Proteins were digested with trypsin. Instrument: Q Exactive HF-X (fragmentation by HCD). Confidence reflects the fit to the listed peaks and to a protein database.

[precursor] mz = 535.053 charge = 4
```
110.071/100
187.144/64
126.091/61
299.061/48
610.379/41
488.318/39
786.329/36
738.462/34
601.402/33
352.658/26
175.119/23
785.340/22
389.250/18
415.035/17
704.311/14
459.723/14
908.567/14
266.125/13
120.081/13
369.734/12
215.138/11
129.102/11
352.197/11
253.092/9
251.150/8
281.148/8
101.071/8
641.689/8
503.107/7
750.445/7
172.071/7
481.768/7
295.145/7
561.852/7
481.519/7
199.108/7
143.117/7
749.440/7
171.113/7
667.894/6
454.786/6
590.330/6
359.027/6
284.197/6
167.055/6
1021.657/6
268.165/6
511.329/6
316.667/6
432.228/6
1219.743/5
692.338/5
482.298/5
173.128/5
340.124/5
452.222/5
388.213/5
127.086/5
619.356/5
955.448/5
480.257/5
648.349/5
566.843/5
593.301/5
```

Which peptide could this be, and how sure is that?
TLHQVSHDPTLK(ac)HLVTLR
Estimated confidence: very high

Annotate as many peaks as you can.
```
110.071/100 [H immonium]
187.144/64 [a2]
126.091/61 [K(ac)-NH3 immonium]
299.061/48 [unknown]
610.379/41 [y10++]
488.318/39 [y4]
786.329/36 [unknown]
738.462/34 [y6]
601.402/33 [y5]
352.658/26 [unknown]
175.119/23 [y1]
785.340/22 [unknown]
389.250/18 [y3]
415.035/17 [unknown]
704.311/14 [unknown]
459.723/14 [b8++]
908.567/14 [y7]
266.125/13 [int. HQ]
120.081/13 [unknown]
369.734/12 [y6++]
215.138/11 [b2]
129.102/11 [unknown]
352.197/11 [b3]
253.092/9 [int. HD]
251.150/8 [int. LH]
281.148/8 [unknown]
101.071/8 [Q immonium]
641.689/8 [y16+++]
503.107/7 [unknown]
750.445/7 [unknown]
172.071/7 [unknown]
481.768/7 [y16++++ M+1]
295.145/7 [unknown]
561.852/7 [y9++]
481.519/7 [y16++++]
199.108/7 [int. PT]
143.117/7 [K(ac) immonium]
749.440/7 [unknown]
171.113/7 [int. PT-CO]
667.894/6 [y11++]
454.786/6 [y7++]
590.330/6 [unknown]
359.027/6 [unknown]
284.197/6 [int. LK(ac)]
167.055/6 [unknown]
1021.657/6 [y8]
268.165/6 [unknown]
511.329/6 [y8++]
316.667/6 [unknown]
432.228/6 [unknown]
1219.743/5 [y10]
692.338/5 [unknown]
482.298/5 [int. PTLK(ac)]
173.128/5 [unknown]
340.124/5 [int. SHD]
452.222/5 [int. HQVS]
388.213/5 [unknown]
127.086/5 [unknown]
619.356/5 [int. PTLK(ac)H]
955.448/5 [unknown]
480.257/5 [b4]
648.349/5 [b6-H2O]
566.843/5 [unknown]
593.301/5 [unknown]
```